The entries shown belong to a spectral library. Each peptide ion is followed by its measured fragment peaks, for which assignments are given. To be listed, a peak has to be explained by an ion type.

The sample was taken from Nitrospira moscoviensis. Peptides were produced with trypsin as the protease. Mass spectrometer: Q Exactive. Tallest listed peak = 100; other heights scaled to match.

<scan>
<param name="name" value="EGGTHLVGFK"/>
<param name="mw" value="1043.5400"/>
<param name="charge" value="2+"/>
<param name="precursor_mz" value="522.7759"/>
<peak_mz>74.061 84.045 84.081 86.097 102.055 110.071 120.080 129.102 130.086 147.112 159.076 169.060 177.102 187.071 205.097 294.180 350.709 351.200 450.269 458.257 464.187 513.768 563.348 577.266 595.274 676.335 700.408 733.353</peak_mz>
<abundance>4 4 29 35 8 19 100 47 29 32 4 4 7 4 7 8 8 16 11 7 19 10 9 9 3 6 4 9</abundance>
<label>"Imm-T" "Imm-E-H2O" "Imm-K-NH3" "Imm-L/I" "a1" "Imm-H" "Imm-F" "y1-H2O" "y1-NH3" "y1" "a2" "b2-H2O" "GF-CO internal" "b2" "GF internal" "y2" "y6++" "y3" "y4" "y9++" "b5-H2O" "precursor-H2O++" "y5" "b6-H2O" "b6" "b7-H2O" "y6" "b8-H2O"</label>
</scan>
Confidence: very high

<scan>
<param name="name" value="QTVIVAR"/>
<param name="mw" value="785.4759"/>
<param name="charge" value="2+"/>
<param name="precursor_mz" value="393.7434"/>
<peak_mz>72.081 84.045 86.097 101.071 112.087 158.092 171.112 175.118 185.164 202.118 212.101 213.087 213.160 229.128 246.156 328.197 345.223 384.738 458.307 557.374 658.424</peak_mz>
<abundance>69 14 100 13 9 7 4 43 10 6 17 4 5 9 20 4 40 26 43 29 4</abundance>
<label>"Imm-V" "Imm-Q-NH3" "Imm-L/I" "a1" "Imm-R-NH3" "y1-NH3" "VA internal" "y1" "VI-CO internal" "a2" "b2-H2O" "b2-NH3" "VI internal" "y2-NH3" "y2" "y3-NH3" "y3" "precursor-H2O++" "y4" "y5" "y6"</label>
</scan>
Confidence: very high

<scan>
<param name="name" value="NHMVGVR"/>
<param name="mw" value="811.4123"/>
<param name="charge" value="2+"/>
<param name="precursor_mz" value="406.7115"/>
<peak_mz>72.081 110.071 112.086 158.091 175.118 224.113 235.082 252.108 314.180 331.207 349.690 383.147 398.199 430.274 561.316</peak_mz>
<abundance>17 100 12 10 54 9 73 40 11 14 15 11 13 28 47</abundance>
<label>"Imm-V" "Imm-H" "Imm-R-NH3" "y1-NH3" "y1" "a2" "b2-NH3" "b2" "y3-NH3" "y3" "y6++" "b3" "precursor-NH3++" "y4" "y5"</label>
</scan>
Confidence: very high

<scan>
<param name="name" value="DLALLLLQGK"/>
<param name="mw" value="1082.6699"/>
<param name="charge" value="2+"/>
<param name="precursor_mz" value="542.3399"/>
<peak_mz>84.045 84.081 86.097 101.071 129.102 157.133 185.127 199.179 201.122 204.134 227.175 229.117 298.210 300.154 314.182 332.192 411.295 445.277 558.358 671.437 784.518 855.553</peak_mz>
<abundance>6 7 100 6 10 20 12 7 61 14 10 46 6 27 9 16 7 9 16 20 8 9</abundance>
<label>"Imm-Q-NH3" "Imm-K-NH3" "Imm-L/I" "Imm-Q" "y1-H2O" "LA-CO internal" "LA internal" "LL-CO internal" "a2" "y2" "LL internal" "b2" "LAL internal" "b3" "y3-H2O" "y3" "LALL internal" "y4" "y5" "y6" "y7" "y8"</label>
</scan>
Confidence: very high

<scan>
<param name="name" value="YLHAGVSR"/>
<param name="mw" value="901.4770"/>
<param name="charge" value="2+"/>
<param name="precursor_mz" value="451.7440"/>
<peak_mz>72.081 86.096 110.071 112.087 129.066 136.075 175.118 209.103 245.124 249.159 313.670 414.212 418.238 489.276 626.329</peak_mz>
<abundance>29 58 100 17 7 42 60 12 11 24 68 9 34 55 18</abundance>
<label>"Imm-V" "Imm-L/I" "Imm-H" "Imm-R-NH3" "AG internal" "Imm-Y" "y1" "HA internal" "y2-NH3" "a2" "y6++" "b3" "y4" "y5" "y6"</label>
</scan>
Confidence: high